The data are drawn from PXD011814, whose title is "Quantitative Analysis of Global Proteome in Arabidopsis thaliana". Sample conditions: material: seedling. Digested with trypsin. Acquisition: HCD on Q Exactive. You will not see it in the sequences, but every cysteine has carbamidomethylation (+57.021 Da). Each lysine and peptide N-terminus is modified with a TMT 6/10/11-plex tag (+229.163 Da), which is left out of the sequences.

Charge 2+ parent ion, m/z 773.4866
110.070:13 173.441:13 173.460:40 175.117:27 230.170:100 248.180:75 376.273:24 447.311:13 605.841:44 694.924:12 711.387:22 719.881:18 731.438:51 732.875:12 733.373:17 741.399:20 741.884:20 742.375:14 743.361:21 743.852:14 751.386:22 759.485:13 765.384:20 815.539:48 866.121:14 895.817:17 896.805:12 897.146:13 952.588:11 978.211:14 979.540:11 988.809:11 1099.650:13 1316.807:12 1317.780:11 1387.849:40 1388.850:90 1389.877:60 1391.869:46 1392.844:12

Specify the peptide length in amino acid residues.
A total of 7 residues.

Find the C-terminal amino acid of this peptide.
Lysine [K].

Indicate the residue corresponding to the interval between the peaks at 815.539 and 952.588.
The gap equals 137.049 and corresponds to histidine (H), which has a residue mass of 137.059.

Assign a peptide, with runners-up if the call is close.
IKDHFAK [highly likely, 95%]

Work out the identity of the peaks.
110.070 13 imm H
173.441 13 ?
173.460 40 ?
175.117 27 ?
230.170 100 cleaved tag
248.180 75 ?
376.273 24 y1
447.311 13 y2
605.841 44 ?
694.924 12 ?
711.387 22 ?
719.881 18 ?
731.438 51 y4
732.875 12 ?
733.373 17 ?
741.399 20 ?
741.884 20 ?
742.375 14 ?
743.361 21 ?
743.852 14 ?
751.386 22 ?
759.485 13 ?
765.384 20 ?
815.539 48 b3
866.121 14 ?
895.817 17 ?
896.805 12 ?
897.146 13 ?
952.588 11 b4
978.211 14 ?
979.540 11 ?
988.809 11 ?
1099.650 13 b5
1316.807 12 ?
1317.780 11 ?
1387.849 40 ?
1388.850 90 ?
1389.877 60 ?
1391.869 46 ?
1392.844 12 ?

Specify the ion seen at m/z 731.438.
m/z 731.438: y4, the last 4 residues (HFAK), charge 1+.

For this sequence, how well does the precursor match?
The mass error is -3.9 ppm, as the calculated m/z is 773.4896.